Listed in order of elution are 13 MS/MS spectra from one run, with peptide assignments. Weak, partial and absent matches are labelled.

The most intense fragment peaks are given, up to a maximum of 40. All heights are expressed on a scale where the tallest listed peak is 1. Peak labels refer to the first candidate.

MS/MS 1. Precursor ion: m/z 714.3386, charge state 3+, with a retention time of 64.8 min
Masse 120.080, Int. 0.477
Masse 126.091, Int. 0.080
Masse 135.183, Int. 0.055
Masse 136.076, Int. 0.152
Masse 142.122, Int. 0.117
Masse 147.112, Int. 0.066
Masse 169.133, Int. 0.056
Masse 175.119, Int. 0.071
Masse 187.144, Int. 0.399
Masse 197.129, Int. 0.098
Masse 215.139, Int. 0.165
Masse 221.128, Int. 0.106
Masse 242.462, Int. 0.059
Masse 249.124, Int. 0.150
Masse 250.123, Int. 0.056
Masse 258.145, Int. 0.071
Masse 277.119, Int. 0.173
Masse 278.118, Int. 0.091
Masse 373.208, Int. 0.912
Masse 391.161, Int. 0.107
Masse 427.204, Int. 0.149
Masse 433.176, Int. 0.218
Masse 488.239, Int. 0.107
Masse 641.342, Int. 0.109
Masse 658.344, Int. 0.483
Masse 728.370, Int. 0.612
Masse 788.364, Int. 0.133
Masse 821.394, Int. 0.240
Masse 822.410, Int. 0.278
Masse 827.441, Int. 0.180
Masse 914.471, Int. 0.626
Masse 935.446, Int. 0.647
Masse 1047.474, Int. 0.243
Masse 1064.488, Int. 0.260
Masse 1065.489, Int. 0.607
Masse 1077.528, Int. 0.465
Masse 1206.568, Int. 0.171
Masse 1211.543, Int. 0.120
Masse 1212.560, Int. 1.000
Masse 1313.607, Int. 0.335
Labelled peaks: y(1) +R 175.119, y(3) +HD 427.204, y(5) +TL 641.342, y(6) +S 728.370, y(7) +V 827.441, y(8) +S 914.471, y(9) +Y 1077.528, y(10) +E 1206.568, b(3) +(ac)-M(ox)DK 433.176, b(7) 788.364, b(8) +F 935.446, b(9) +E 1064.488, internal-TL-CO 187.144, internal-TL-H2O 197.129, internal-TL 215.139, internal-FE-CO 249.124, internal-FE 277.119, internal-NFE 391.161, Imm-F 120.080, Imm-Y 136.076
Candidate: (ac)-M(ox)DKLGANFEYSVSTLHDR (50%) / M(ox)DK(ac)LGANFEYSVSTLHDR (35%)

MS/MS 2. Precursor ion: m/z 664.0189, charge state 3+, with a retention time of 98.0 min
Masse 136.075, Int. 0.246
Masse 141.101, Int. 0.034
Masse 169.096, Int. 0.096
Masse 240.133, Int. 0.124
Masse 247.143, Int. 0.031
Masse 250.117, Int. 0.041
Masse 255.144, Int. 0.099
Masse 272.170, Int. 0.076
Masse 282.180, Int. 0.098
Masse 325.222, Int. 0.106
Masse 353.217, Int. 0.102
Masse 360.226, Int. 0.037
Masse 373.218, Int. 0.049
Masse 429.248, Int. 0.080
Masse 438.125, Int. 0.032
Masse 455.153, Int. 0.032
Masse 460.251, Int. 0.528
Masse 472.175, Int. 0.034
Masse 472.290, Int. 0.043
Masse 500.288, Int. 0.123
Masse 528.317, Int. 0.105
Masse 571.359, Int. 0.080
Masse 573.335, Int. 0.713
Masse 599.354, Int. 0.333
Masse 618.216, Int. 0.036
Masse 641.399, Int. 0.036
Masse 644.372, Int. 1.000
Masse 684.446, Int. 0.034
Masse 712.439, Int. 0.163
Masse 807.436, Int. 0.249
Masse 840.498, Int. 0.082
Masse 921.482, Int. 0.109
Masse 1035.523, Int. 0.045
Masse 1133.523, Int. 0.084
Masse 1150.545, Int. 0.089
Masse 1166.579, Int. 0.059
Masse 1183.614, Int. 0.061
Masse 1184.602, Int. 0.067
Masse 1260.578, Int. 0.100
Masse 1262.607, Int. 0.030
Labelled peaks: y(2) +PR 272.170, y(3) +T 373.218, y(4) +S 460.251, y(5) +I 573.335, y(6) +A 644.372, y(7) +Y 807.436, y(8) +N 921.482, y(9) +N 1035.523, y(10) +N(deam) 1150.545, b(2) +AP 169.096, b(3) +A 240.133, b(4) +I 353.217, b(5) +F 500.288, b(6) +V 599.354, b(7) +I 712.439, b(8) +Q 840.498, b(11) +N(deam)NN 1183.614, y(2)-NH3 255.144, y(10)-NH3 1133.523, y(11)-H2O 1260.578, b(11)-NH3 1166.579, a(2) 141.101, a(4) 325.222, a(5) 472.290, a(6) 571.359, a(7) 684.446, internal-FV 247.143, internal-PAI 282.180, internal-IFV 360.226, internal-PAIF 429.248, internal-QN(deam)NN 472.175, internal-PAIFV 528.317, internal-PAIFVI 641.399, Imm-Y 136.075
Candidate: APAIFVIQN(deam)NNYAISTPR (95%)
Modifications: deamidation on N9 | Calculated monoisotopic mass: 1989.0320 Da | Bonds covered: 15 of 17 | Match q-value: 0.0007 | Order not fixed by the main ion series: A1-P2, P17-R18

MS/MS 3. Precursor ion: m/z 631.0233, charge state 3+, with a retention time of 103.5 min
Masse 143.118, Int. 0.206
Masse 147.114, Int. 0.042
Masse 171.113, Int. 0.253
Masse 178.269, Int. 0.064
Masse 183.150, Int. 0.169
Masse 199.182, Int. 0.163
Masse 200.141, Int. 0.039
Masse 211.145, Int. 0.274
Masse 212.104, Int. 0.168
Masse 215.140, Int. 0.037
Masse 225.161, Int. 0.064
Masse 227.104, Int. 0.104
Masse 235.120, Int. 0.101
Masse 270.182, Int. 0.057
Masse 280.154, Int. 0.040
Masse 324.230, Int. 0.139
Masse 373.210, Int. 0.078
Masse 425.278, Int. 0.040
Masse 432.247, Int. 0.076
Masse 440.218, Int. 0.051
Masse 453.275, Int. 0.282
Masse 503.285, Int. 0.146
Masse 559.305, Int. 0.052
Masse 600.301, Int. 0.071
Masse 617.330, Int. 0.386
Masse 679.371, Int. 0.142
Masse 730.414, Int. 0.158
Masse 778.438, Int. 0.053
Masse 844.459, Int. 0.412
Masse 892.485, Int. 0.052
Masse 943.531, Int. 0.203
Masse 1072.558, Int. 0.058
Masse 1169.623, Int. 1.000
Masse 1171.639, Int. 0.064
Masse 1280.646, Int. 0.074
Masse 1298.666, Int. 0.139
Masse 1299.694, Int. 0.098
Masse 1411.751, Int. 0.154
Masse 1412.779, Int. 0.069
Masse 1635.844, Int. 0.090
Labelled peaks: y(1) +K 147.114, y(3) +K(ac)D 432.247, y(4) +A 503.285, y(5) +N 617.330, y(6) +I 730.414, y(7) +N 844.459, y(8) +V 943.531, y(10) +PE 1169.623, y(11) +E 1298.666, y(12) +I 1411.751, b(2) +GL 171.113, b(3) +V 270.182, y(5)-NH3 600.301, y(11)-H2O 1280.646, a(2) 143.118, internal-PI-CO 183.150, internal-PI 211.145, internal-EP 227.104, internal-PII 324.230, internal-PEVN 440.218, internal-PIIE 453.275, internal-PIIEPE 679.371
Candidate: GLVPIIEPEVNINAK(ac)DK (90%)
Modifications: acetylation on K15 | Calculated monoisotopic mass: 1890.0462 Da | Bonds covered: 12 of 16 | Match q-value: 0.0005 | Order not fixed by the main ion series: G1-L2, P4-I5, P8-E9, K15-D16

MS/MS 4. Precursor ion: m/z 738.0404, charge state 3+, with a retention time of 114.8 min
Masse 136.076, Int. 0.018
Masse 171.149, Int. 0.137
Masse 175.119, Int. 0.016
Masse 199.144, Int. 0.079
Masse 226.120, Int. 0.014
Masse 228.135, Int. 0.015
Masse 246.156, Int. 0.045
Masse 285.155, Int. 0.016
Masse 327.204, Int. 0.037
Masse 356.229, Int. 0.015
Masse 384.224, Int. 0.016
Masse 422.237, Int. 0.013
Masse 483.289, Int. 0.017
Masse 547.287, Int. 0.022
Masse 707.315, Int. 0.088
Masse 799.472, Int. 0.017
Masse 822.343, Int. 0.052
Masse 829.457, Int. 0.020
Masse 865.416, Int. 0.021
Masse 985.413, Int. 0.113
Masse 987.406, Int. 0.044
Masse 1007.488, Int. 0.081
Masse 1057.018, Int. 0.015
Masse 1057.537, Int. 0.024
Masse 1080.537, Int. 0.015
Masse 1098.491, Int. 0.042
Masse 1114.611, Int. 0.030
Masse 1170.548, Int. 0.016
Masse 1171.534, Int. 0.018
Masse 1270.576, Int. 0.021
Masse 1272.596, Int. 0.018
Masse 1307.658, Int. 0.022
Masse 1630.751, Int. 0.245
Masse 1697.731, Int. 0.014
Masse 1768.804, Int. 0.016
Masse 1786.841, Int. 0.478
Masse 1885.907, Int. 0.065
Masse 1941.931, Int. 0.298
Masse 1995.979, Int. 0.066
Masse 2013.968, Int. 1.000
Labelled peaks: none made
Candidate: no peptide assigned

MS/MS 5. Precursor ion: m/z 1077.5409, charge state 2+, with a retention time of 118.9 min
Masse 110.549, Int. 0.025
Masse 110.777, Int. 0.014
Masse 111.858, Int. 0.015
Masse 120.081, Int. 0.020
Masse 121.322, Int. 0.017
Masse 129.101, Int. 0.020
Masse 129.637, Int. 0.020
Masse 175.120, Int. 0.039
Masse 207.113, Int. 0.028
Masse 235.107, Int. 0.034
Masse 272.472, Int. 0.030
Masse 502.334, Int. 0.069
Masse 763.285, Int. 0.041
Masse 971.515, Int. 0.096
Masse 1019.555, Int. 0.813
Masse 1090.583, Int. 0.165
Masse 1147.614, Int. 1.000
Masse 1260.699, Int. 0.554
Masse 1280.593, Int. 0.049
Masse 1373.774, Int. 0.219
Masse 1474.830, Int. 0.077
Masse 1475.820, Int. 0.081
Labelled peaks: y(1) +R 175.120, y(4) +ITI 502.334, y(9) 1019.555, y(10) +A 1090.583, y(11) +G 1147.614, y(12) +L 1260.699, y(13) +L 1373.774, y(14) +T 1474.830, b(2) +SF 235.107, b(7)-H2O 763.285, a(2) 207.113, Imm-F 120.081
Candidate: SFSDDQTLLGAPSGFEITIR (90%)
Modifications: none | Calculated monoisotopic mass: 2153.0641 Da | Bonds covered: 9 of 19 | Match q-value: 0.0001 | Order not fixed by the main ion series: S1-F2, S3-Q6, P12-E16, I17-I19

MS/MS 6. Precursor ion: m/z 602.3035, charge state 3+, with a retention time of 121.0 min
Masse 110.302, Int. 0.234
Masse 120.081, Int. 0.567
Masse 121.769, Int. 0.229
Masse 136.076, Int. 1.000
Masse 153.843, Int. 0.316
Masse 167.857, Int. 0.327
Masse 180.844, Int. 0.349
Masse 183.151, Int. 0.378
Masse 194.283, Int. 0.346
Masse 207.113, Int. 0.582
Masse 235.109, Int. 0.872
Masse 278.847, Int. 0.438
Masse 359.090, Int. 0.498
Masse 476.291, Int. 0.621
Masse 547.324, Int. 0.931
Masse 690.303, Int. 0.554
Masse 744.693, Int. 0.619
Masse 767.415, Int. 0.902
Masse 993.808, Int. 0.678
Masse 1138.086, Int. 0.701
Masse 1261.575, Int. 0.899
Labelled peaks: y(4) 476.291, y(5) +A 547.324, y(7) +GY 767.415, y(11) 1261.575, b(2) +AY 235.109, a(2) 207.113, Imm-F 120.081, Imm-Y 136.076
Candidate: AYVPLSEMFGYATSLR (90%)
Modifications: none | Calculated monoisotopic mass: 1803.8866 Da | Bonds covered: 5 of 15 | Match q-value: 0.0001 | Order not fixed by the main ion series: A1-Y2, V3-L5, S6-F9, G10-Y11, T13-R16

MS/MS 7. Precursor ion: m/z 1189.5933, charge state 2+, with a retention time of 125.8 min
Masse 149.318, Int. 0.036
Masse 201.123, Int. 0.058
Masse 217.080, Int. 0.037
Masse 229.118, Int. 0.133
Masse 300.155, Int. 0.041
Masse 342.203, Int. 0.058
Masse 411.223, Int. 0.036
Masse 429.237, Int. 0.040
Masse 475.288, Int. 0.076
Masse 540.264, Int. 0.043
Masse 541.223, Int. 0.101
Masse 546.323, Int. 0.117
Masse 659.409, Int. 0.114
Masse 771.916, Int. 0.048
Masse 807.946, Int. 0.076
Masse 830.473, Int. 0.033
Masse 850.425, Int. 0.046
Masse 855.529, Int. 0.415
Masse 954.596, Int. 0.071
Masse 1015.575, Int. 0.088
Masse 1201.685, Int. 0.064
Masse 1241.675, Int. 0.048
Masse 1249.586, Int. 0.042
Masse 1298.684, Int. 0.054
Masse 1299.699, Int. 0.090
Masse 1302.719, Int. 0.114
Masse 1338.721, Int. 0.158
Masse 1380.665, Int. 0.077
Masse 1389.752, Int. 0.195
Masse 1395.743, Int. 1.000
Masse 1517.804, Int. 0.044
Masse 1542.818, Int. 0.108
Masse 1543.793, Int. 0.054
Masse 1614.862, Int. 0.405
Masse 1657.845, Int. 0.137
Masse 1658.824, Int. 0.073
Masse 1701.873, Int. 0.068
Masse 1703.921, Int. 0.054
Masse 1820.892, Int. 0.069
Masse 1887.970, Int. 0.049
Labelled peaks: y(5) 475.288, y(6) +A 546.323, y(7) +I 659.409, y(9) +PV 855.529, y(10) +V 954.596, y(12) +D(cam)D 1241.675, y(13) +G 1298.684, y(14) +P 1395.743, y(15) +F 1542.818, y(15)++ 771.916, y(16) +D 1657.845, y(17) +Y 1820.892, b(2) +DL 229.118, b(3) +L 342.203, b(4) +S 429.237, b(4)-H2O 411.223, b(5)-H2O 540.264, a(2) 201.123, internal-SE 217.080, internal-PGD(cam)DV 541.223
Candidate: DLLSEYDFPGD(cam)DVPVIAGSALK (35%) / DLLSEYDFPGDD(cam)VPVIAGSALK (35%)

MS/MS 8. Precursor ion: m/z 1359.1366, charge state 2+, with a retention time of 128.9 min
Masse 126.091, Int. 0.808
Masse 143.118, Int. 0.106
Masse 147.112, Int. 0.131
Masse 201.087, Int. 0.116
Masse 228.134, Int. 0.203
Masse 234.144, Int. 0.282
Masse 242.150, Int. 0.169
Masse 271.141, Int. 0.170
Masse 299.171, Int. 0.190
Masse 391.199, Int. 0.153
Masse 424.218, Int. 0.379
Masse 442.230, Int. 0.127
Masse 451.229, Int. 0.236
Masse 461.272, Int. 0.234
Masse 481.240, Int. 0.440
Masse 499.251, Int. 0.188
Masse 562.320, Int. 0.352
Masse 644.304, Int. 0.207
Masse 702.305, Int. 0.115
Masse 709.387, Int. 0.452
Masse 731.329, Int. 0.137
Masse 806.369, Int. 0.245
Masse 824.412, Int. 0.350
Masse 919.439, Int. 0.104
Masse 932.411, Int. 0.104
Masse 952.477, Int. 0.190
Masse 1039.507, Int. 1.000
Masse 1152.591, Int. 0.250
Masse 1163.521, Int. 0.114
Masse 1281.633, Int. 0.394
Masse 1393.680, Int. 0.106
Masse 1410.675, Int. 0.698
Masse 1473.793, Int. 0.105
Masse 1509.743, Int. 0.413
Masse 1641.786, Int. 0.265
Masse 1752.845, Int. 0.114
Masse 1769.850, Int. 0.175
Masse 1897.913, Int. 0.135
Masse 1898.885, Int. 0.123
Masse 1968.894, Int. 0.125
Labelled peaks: y(1) +K 147.112, y(2) +S 234.144, y(4) +NI 461.272, y(5) +T 562.320, y(6) +F 709.387, y(7) +D 824.412, y(8) +Q 952.477, y(9) +S 1039.507, y(10) +L 1152.591, y(11) +E 1281.633, y(12) +E 1410.675, y(13) +V 1509.743, b(2) +EA 201.087, b(4) +AK(ac) 442.230, b(5) +G 499.251, b(4)-H2O 424.218, b(5)-H2O 481.240, b(6)-H2O 644.304, b(7)-H2O 731.329, internal-K(ac)G 228.134, internal-AK(ac) 242.150, internal-AK(ac)G 299.171, internal-K(ac)GY 391.199, Imm-K(ac)-NH3 126.091, Imm-K(ac) 143.118
Candidate: EAAK(ac)GYSAEQMVEELSQDFTNISK (90%)
Modifications: acetylation on K4 | Calculated monoisotopic mass: 2716.2538 Da | Bonds covered: 15 of 23 | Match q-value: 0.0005 | Order not fixed by the main ion series: E1-A2, A3-K4, Y6-M11, N21-I22

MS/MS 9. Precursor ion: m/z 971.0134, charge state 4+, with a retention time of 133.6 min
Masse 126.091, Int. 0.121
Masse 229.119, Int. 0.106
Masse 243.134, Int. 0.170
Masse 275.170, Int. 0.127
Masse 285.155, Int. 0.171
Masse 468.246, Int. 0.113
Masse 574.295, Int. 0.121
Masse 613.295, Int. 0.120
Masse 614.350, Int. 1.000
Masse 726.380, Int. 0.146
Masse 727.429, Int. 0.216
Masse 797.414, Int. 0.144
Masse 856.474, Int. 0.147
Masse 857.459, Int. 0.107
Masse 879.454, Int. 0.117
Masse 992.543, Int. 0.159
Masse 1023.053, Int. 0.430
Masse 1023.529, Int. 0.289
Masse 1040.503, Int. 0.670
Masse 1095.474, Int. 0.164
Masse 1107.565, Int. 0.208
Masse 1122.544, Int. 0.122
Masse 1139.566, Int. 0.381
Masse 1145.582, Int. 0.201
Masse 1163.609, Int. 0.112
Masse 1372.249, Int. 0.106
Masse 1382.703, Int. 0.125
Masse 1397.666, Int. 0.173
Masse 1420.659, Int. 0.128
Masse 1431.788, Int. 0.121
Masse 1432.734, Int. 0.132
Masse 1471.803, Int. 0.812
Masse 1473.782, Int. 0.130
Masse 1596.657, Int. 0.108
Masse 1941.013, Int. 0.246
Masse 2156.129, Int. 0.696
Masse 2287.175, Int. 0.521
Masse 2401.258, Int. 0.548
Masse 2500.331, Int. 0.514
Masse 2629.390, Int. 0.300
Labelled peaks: y(2) +QK 275.170, y(5) +PLE 614.350, y(6) +L 727.429, y(7) +E 856.474, y(12) 1471.803, y(17)++ 1023.053, y(20) +IDQ 2401.258, y(21) +V 2500.331, y(22) +E 2629.390, b(3) +GGK(ac) 285.155, b(7) 613.295, b(8) +L 726.380, b(9) +A 797.414, b(11) +NE 1040.503, b(12) +V 1139.566, y(18)-NH3 2156.129, b(12)-NH3 1122.544, prec++ 1941.013, internal-DL 229.119, internal-LE 243.134, internal-PLEQ 468.246, internal-PNSFK 574.295, Imm-K(ac)-NH3 126.091
Candidate: GGK(ac)GGVDLANEVLEVIDQPNSFKPLYELELPLEQK (25%) / (ac)-GGKGGVDLANEVLEVIDQPNSFKPLYELELPLEQK (10%)

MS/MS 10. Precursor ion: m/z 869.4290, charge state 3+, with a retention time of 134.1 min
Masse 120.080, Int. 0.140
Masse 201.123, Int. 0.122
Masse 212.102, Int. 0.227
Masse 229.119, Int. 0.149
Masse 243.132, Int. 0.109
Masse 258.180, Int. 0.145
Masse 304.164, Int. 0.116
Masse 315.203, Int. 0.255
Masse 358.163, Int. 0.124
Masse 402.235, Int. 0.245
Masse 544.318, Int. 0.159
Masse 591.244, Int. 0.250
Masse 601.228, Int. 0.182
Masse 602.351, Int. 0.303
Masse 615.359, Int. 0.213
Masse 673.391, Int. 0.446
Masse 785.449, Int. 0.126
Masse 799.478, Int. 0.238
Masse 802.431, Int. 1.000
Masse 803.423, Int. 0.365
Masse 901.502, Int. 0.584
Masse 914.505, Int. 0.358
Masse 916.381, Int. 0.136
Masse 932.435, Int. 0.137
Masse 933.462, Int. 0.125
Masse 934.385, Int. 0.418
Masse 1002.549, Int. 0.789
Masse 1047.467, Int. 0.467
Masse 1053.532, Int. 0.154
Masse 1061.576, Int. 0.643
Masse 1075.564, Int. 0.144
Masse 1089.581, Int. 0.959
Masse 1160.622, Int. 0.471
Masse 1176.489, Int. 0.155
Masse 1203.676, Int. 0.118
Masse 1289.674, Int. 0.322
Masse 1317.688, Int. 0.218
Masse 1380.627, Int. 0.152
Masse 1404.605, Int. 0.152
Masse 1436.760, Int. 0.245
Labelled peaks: none made
Candidate: unidentified

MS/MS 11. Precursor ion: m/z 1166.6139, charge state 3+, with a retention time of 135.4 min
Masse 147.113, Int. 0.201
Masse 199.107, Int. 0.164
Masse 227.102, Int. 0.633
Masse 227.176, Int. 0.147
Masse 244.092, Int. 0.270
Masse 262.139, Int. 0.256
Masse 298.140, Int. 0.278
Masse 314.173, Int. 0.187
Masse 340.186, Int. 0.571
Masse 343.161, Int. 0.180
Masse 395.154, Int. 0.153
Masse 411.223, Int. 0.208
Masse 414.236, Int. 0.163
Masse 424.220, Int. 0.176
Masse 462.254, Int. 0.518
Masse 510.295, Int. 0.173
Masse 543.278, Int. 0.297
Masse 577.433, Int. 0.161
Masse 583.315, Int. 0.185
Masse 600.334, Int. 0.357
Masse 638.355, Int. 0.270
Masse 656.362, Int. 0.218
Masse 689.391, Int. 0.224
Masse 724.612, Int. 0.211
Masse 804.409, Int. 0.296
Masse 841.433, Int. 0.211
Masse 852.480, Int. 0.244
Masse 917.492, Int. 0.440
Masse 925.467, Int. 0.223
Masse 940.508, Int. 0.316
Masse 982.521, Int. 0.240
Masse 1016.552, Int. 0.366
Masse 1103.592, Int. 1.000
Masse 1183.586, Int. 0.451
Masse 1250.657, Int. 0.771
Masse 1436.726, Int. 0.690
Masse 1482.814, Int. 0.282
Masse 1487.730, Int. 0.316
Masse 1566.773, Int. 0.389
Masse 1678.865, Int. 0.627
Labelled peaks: y(1) +K 147.113, y(2) +D 262.139, y(4) +SI 462.254, y(6) +QV 689.391, y(7) +D 804.409, y(8) +L 917.492, y(9) +V 1016.552, y(10) +S 1103.592, y(11) +F 1250.657, y(13) +GE 1436.726, y(15) +IE 1678.865, b(8) 841.433, b(9) +V 940.508, b(11) +NE 1183.586, b(4)-NH3 411.223, internal-PE-CO 199.107, internal-PE 227.102, internal-II 227.176, internal-EN 244.092, internal-APE 298.140, internal-PEI 340.186, internal-VEN 343.161
Candidate: GVTK(ac)AVENVNEIIAPEIIEGEFSVLDQVSIDK (35%)

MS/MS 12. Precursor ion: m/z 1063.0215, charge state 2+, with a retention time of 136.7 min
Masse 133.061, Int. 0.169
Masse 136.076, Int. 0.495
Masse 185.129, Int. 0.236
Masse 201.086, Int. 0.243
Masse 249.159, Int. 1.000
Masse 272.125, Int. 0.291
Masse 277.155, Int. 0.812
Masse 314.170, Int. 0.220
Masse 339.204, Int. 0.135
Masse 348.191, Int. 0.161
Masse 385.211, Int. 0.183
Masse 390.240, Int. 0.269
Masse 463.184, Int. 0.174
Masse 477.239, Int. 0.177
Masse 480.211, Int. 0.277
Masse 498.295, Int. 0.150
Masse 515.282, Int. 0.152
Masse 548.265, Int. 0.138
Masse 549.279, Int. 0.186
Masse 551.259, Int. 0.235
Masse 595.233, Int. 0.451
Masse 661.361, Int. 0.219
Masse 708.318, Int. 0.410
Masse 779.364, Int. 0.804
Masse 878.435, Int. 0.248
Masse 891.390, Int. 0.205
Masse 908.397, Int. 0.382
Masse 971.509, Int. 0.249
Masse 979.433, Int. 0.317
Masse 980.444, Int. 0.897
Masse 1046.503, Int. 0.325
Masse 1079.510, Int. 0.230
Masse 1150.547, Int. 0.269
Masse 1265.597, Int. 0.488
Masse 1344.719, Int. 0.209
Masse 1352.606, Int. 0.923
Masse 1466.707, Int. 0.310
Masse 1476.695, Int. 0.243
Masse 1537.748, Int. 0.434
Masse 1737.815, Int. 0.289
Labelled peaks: y(3) +W(diox)DK 480.211, y(4) +D 595.233, y(5) +L 708.318, y(6) +A 779.364, y(7) +E 908.397, y(8) +A 979.433, b(2) +YI 277.155, b(3) +I 390.240, b(6) +AEA 661.361, y(3)-NH3 463.184, y(7)-NH3 891.390, a(2) 249.159, internal-IA 185.129, internal-AE 201.086, internal-AEA 272.125, internal-IAE 314.170, internal-IAEA 385.211, Imm-Y 136.076
Candidate: YIIAEALSDAVAEALDW(diox)DK (70%)

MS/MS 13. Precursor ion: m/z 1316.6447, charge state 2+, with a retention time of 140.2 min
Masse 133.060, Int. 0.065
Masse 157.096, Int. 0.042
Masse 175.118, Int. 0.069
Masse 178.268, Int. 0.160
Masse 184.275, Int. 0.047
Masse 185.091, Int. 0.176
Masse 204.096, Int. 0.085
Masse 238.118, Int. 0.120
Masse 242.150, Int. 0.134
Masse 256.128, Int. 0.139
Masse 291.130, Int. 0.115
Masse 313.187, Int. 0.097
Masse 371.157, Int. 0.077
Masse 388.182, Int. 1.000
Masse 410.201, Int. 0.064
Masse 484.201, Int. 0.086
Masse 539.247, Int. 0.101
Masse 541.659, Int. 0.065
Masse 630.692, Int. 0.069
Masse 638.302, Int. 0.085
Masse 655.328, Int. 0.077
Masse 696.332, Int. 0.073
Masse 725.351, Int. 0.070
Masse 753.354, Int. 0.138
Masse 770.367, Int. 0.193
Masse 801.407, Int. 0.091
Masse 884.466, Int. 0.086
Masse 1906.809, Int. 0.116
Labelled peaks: y(1) +N 133.060, y(2) +A 204.096, y(3) +S 291.130, y(4) +P 388.182, b(3) +QAI 313.187, b(8) 770.367, y(4)-NH3 371.157, b(4)-H2O 410.201, b(6)-NH3 539.247, internal-GV 157.096, internal-PS 185.091, internal-PSA-H2O 238.118, internal-AVA 242.150, internal-PSA 256.128
Candidate: QAIDAGVDIIDTAVASMSGLTSQPSAN (90%)
Modifications: none | Calculated monoisotopic mass: 2631.2698 Da | Bonds covered: 6 of 26 | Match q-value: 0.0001 | Order not fixed by the main ion series: Q1-I3, D4-D8, I9-Q23

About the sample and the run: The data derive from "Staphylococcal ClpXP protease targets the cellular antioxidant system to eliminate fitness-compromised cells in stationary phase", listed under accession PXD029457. The sample derives from Staphylococcus aureus. The proteins were cleaved with trypsin. MS instrument: Orbitrap Fusion Lumos.